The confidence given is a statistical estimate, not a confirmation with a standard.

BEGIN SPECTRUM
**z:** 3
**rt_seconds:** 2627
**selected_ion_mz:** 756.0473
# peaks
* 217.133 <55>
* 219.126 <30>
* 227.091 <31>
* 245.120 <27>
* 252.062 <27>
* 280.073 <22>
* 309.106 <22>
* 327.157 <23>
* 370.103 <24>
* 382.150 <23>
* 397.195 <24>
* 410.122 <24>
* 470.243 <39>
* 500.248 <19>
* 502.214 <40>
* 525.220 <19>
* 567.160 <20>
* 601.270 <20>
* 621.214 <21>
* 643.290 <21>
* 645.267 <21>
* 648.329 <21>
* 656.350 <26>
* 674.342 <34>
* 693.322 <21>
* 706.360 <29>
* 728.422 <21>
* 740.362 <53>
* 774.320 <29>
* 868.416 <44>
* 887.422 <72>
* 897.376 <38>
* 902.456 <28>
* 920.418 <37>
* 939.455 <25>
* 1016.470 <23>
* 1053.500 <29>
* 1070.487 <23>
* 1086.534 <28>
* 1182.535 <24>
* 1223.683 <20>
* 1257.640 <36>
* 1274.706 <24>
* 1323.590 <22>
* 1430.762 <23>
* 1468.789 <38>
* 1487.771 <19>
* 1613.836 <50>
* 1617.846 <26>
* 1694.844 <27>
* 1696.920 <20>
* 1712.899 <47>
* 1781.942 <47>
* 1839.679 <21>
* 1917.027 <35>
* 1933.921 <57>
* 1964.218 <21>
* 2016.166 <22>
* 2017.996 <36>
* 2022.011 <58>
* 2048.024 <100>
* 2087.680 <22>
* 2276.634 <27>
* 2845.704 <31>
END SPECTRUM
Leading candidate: VPASDGFPPAGGSAVQRWPPSW - low, 60%; else QVDGSASVGREFIATTPSITTE - very low, 15%
Different peptides fit this precursor.
Observed mass: 2265.120 Da
Peak labels for the first candidate:
b9	868.42
b5	470.24
b12	1053.50
b10	939.46

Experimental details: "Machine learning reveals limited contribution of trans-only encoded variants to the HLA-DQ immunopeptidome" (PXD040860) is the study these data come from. The material is from Homo sapiens. HLA-DQ affinity purification with SPVL3 antibody from cell pellets, acid elution, offline C18 RP-HPLC fractionation at pH 2 (2-min fractions), with iRT peptides added; nanoLC C18 gradient, TripleTOF 5600, positive mode IDA with CID. Sample conditions: run type: fraction series; strain: IHW09060; material: HLA-homozygous B lymphoblastoid cells; medium: RPMI with 15% fetal bovine serum and sodium pyruvate; extract: HLA-DQ-bound peptides (SPVL3 antibody affinity eluate); fraction: RP-HPLC fraction 24. These are peptides measured without any protease digest. Data were collected on TripleTOF 5600.